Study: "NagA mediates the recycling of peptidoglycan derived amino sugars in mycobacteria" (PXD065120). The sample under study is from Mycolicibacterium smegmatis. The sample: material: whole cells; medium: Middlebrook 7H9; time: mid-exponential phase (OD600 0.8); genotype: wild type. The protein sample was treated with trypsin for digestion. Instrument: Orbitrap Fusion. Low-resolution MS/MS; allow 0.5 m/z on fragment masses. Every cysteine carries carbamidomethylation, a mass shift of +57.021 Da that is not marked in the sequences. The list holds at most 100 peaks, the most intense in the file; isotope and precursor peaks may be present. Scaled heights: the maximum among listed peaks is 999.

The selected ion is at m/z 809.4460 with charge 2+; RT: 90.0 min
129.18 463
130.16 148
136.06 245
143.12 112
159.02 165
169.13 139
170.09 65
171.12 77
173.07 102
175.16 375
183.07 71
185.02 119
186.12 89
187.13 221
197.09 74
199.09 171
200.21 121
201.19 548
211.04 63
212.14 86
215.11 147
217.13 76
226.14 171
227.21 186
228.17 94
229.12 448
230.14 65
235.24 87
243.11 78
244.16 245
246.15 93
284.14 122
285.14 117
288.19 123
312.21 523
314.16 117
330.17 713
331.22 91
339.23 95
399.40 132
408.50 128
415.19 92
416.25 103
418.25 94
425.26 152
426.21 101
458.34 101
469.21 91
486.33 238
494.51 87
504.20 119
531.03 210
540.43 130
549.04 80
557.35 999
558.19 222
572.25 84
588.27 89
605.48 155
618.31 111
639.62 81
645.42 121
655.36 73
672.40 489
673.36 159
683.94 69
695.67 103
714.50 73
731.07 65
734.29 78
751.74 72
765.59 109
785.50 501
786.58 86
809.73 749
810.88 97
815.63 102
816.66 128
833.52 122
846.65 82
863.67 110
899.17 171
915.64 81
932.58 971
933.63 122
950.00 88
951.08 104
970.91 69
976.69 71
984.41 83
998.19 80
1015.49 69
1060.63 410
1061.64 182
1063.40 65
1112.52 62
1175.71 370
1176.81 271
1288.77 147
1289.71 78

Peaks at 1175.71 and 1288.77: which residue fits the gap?
Difference 113.06, in line with leucine or isoleucine (L/I) (residue mass 113.08).

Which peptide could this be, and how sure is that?
DLTLDKFIDAPTLR
Match probability: 0.99

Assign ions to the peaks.
557.35 -> y5; 932.58 -> y8; 330.17 -> b3; 201.19 -> a2; 312.21 -> b3-18; 785.50 -> y7; 672.40 -> y6; 229.12 -> b2; 1060.63 -> y9; 175.16 -> y1; 1175.71 -> y10; 1176.81 -> y10 isotope; 486.33 -> y4; 558.19 -> y5 isotope; 531.03 -> y9(2+); 673.36 -> y6 isotope; 425.26 -> b4-18; 1288.77 -> y11; 540.43 -> y5-17 or b5-18; 288.19 -> y2; 833.52 -> b7; 933.63 -> y8 isotope; 415.19 -> a4; 786.58 -> y7 isotope; 1289.71 -> y11 isotope; 655.36 -> y6-17; 211.04 -> b2-18